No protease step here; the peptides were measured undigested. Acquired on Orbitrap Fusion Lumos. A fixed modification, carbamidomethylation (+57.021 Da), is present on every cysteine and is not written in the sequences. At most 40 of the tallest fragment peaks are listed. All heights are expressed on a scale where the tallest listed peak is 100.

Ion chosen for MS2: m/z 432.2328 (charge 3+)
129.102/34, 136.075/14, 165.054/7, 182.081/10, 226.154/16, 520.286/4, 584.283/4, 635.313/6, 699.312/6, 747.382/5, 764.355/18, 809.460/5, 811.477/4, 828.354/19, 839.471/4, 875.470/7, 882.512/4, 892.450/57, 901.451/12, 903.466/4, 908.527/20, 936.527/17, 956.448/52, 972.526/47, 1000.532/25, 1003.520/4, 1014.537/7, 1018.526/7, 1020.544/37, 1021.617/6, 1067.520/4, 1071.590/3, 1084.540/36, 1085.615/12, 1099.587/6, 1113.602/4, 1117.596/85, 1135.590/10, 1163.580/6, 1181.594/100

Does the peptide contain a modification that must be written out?
Yes, modified as follows: oxidation on M8.

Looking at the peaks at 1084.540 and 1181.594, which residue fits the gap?
The spacing of 97.054 matches proline (P), whose residue mass is 97.053.

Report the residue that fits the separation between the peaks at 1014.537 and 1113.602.
The gap comes to 99.065. The residue that fits is valine (V), residue mass 99.068.

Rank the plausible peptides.
- LPKKEDRM(+15.99)VY - 0.99

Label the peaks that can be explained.
mz,ion
136.08,immonium Y
182.08,y1
520.29,y4-CH4SO
584.28,y4
635.31,y5-CH4SO
699.31,y5
764.36,y6-CH4SO
828.35,y6
892.45,y7-CH4SO
956.45,y7
1014.54,b8
1020.54,y8-CH4SO
1067.52,y8-NH3
1084.54,y8
1085.62,a9
1113.60,b9
1117.60,y9-CH4SO
1163.58,y9-H2O
1181.59,y9

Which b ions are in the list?
b8 and b9.

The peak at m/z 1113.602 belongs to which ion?
m/z 1113.602 is assigned as b9, that is, the first 9 residues (LPKKEDRMV), charge 1+.